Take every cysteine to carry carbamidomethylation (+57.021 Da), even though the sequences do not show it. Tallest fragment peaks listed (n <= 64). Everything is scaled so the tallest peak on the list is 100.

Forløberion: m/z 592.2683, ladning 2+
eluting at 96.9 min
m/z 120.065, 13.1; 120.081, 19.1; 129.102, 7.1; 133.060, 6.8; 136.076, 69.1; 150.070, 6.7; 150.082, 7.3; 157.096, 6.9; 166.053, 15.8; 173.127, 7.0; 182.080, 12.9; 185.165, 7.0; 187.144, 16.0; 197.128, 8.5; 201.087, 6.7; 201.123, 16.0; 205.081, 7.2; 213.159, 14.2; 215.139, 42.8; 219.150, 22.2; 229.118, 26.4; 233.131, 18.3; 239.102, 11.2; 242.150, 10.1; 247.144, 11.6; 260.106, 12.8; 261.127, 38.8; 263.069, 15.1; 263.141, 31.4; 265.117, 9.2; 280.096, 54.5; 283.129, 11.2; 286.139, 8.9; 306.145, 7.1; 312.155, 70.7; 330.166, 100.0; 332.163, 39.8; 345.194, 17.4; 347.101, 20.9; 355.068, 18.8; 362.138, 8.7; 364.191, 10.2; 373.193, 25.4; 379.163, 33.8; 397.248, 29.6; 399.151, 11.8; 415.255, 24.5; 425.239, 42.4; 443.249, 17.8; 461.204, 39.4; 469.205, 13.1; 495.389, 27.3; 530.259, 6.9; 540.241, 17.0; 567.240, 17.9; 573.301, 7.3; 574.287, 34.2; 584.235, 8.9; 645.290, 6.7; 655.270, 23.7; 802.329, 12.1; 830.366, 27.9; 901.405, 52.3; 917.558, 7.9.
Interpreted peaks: y1+ +T 120.07, y2+ +Y 283.13, b2+ +FV 247.14, b5+ +DPA 530.26, b6+ +D 645.29, b8+ +GQ 830.37, b9+ +A 901.41, y2-H2O+ 265.12, a2+ 219.15, immonium F 120.08, immonium Y 136.08
Best hit: FVDPADGQAYT [fairly high]
Modifications: none
Elemental formula: C53H74N12O19
Matched intensity: 18%
Backbone bonds with an ion: 6 of 10
Peptide ends: one end was not made by the enzyme
Order not shown by the fragments: F1-V2, D3-A5, G7-Q8

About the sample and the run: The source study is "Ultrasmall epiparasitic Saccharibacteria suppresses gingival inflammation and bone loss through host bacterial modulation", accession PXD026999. The sample was sourced from Schaalia odontolytica. Sample details: material: cell wall; medium: brain heart infusion (BHI) broth; time: 24 h growth; extract: mutanolysin-released cell wall proteins. Enzymatic digestion was performed using trypsin. The spectra were recorded on Orbitrap Fusion.